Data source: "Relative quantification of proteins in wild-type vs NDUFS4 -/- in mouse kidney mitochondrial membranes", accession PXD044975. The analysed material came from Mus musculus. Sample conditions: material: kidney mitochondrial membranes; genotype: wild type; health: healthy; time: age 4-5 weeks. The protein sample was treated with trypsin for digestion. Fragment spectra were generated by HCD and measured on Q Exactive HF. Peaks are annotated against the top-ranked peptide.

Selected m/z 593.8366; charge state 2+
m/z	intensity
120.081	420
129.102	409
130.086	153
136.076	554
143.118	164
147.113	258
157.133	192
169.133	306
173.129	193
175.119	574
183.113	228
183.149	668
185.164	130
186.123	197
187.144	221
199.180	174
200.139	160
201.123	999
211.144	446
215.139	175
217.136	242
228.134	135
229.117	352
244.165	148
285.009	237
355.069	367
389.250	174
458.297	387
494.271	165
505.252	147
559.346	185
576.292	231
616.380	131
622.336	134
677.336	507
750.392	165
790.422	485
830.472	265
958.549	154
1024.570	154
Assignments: 175.12 = y1 +R; 505.25 = y5; 576.29 = y6 +A; 677.34 = y7 +T; 790.42 = y8 +L
Leading candidate: VSPLLTAAGMAR [85%]; or another sequence or form [15%]
Chemical formula: C51H91N15O15S; Calculated mass: 1185.6540 Da; Precursor mass error: +3.9 ppm; Intensity explained: 17%; Bonds covered: 5 of 11; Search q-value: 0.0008; From protein: Creatine kinase U-type, mitochondrial (Ckmt1, P30275); Location: 232-243; Observed mass: 1185.659 Da; Peptide ends: one end was not made by the enzyme; Order not fixed by the main ion series: V1-L4, A8-A11